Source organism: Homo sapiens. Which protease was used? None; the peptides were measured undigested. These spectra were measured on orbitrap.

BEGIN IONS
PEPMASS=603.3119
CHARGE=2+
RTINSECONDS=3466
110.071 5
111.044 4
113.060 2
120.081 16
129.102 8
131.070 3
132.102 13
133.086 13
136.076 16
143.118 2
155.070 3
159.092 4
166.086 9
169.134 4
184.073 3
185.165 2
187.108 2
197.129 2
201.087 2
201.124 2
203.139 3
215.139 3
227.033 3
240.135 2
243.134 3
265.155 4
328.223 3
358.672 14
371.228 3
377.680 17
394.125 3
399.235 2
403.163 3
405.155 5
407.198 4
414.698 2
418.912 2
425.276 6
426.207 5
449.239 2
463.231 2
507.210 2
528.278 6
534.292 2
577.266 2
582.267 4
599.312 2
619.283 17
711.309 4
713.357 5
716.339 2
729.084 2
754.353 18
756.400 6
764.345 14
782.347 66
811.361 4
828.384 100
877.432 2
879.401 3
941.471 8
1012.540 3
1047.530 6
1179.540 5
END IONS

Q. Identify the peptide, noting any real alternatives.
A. REIEANDIVF - 0.99

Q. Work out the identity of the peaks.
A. 120.081 (immonium F) | 166.086 (y1+) | 265.155 (y2+) | 399.235 (b3+) | 414.698 (b7++) | 528.278 (b4+) | 599.312 (b5+) | 713.357 (b6+) | 811.361 (b7-NH3+) | 828.384 (b7+) | 941.471 (b8+)

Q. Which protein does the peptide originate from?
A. Protein wntless homolog (WLS, Q5T9L3), residues 83 to 92.

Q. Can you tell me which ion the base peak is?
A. Assignment for m/z 828.384: b7+, i.e. the first 7 residues (REIEAND), charge 1+.